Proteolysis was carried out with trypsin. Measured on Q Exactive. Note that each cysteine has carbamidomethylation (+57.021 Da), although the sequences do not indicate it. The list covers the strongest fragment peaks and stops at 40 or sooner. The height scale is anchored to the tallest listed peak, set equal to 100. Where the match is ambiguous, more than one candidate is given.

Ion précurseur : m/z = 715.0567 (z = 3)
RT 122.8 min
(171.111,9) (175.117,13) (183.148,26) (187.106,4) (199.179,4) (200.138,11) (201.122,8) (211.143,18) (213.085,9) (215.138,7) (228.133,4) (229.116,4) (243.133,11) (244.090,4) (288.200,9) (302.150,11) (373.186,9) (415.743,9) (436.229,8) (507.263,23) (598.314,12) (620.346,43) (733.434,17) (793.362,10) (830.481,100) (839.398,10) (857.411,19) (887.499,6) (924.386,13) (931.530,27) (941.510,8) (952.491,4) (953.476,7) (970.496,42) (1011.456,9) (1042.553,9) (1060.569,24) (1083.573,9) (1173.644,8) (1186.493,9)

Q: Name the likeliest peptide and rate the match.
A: GLMAKPDGSIIETPIIANFR
Confidence: 99%

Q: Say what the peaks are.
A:
171.111  b2
175.117  y1
183.148  PI-CO internal
200.138  AK internal
201.122  SI internal
211.143  PI internal
213.085  PD internal
215.138  IE-CO internal
243.133  IE internal
302.150  b3
373.186  b4
415.743  y7++
436.229  y3
507.263  y4
620.346  y5
733.434  y6
830.481  y7
839.398  b9-H2O
857.411  b9
931.530  y8
952.491  b10-H2O
953.476  b10-NH3
970.496  b10
1042.553  y9-H2O
1060.569  y9
1083.573  b11
1173.644  y10